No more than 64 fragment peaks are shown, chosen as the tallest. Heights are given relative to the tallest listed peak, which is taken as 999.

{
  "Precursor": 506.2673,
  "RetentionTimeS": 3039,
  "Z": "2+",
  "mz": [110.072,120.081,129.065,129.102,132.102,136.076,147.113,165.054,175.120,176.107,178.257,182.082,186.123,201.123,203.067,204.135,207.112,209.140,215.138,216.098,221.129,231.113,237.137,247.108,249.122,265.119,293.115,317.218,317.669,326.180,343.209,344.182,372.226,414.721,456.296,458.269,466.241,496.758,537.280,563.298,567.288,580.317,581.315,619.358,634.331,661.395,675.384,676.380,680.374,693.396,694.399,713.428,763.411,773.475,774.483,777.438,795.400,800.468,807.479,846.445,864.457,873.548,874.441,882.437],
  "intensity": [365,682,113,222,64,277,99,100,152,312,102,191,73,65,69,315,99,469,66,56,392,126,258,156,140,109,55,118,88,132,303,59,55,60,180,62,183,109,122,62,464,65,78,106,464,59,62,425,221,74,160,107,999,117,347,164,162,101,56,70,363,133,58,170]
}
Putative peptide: FTSGYIPAR
Reliability: 99%
Mods: none
Elemental formula: C47H70N12O13
Calculated mass: 1010.5185 Da
Explained intensity: 37%
Bond coverage: 7 of 8
Taxon: Homo sapiens
Observed mass: 1010.520 Da
Peaks accounted for:
120.081 → immonium F
136.076 → immonium Y
175.120 → y1
221.129 → a2
231.113 → b2-H2O
249.122 → b2
326.180 → y3-NH3
343.209 → y3
456.296 → y4
619.358 → y5
676.380 → y6
763.411 → y7
846.445 → y8-H2O
864.457 → y8

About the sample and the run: Biological source: Homo sapiens. Recorded for this sample: clinical group: acute myeloid leukemia; extract: HLA-bound peptides (immunoprecipitation). Note that the peptides were measured with no protease digestion. Fragmentation by HCD.